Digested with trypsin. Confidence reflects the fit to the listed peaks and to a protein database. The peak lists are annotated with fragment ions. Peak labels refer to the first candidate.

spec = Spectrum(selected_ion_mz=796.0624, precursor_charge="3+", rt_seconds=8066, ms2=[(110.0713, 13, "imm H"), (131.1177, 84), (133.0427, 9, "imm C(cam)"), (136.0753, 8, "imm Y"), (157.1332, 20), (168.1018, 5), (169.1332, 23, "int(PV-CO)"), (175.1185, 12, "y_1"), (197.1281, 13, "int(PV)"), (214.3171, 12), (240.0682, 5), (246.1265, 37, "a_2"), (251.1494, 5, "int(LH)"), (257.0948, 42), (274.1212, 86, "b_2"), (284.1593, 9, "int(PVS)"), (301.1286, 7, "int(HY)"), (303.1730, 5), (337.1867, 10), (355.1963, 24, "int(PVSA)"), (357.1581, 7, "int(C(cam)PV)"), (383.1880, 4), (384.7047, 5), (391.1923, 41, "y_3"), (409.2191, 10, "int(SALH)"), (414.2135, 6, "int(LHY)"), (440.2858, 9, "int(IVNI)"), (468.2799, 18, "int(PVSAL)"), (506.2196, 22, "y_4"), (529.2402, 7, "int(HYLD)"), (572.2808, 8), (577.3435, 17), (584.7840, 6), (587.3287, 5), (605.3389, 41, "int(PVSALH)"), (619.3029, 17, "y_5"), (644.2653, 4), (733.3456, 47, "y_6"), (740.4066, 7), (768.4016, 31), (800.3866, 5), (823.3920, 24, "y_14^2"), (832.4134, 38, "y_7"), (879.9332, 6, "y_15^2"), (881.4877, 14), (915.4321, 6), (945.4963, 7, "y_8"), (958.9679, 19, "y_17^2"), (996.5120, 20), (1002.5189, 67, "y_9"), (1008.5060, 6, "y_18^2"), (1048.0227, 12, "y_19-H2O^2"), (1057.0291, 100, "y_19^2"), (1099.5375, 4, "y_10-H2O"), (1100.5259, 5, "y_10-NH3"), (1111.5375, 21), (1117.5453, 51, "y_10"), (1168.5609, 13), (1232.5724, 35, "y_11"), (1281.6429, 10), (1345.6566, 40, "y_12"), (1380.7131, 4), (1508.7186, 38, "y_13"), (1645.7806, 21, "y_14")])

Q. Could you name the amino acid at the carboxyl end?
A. Arginine, symbol R.

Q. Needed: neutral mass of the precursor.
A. 2385.165 Da, i.e. (m/z − 1.00728) × 3.

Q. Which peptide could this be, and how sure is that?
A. IC(cam)PVSALHYLDN(deam)GIVNIDSER
Match probability: 0.99